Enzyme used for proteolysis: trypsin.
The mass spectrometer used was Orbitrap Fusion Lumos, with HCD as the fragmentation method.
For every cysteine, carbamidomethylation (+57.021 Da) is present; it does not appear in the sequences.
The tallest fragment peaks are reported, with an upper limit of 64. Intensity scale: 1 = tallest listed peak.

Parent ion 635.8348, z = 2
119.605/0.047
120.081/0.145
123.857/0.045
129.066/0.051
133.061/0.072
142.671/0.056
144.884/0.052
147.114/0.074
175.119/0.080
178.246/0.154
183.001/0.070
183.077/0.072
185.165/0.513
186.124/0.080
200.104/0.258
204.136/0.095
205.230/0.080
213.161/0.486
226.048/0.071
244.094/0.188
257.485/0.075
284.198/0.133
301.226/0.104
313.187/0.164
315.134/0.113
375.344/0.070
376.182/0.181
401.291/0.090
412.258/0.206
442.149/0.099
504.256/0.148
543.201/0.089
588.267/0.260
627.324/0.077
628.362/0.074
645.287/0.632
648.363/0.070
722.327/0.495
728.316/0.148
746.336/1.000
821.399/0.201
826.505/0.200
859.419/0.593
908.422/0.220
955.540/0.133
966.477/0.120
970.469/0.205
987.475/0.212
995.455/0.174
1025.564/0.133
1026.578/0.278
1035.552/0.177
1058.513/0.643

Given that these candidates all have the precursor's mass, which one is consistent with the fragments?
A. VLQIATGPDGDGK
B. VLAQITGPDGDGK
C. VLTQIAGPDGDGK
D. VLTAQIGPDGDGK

Answer: B

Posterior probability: 99%
Interpreted peaks: y1 = 147.11; y2 = 204.14; y4 = 376.18; y6 = 588.27; y7 = 645.29; y8 = 746.34; y9 = 859.42; y10 = 987.48; y11 = 1058.51; b2 = 213.16; b3 = 284.20; b4 = 412.26; y2-H2O = 186.12; y8-H2O = 728.32; a2 = 185.17; parent-NH3++ = 627.32; int AQ = 200.10; int LAQ = 313.19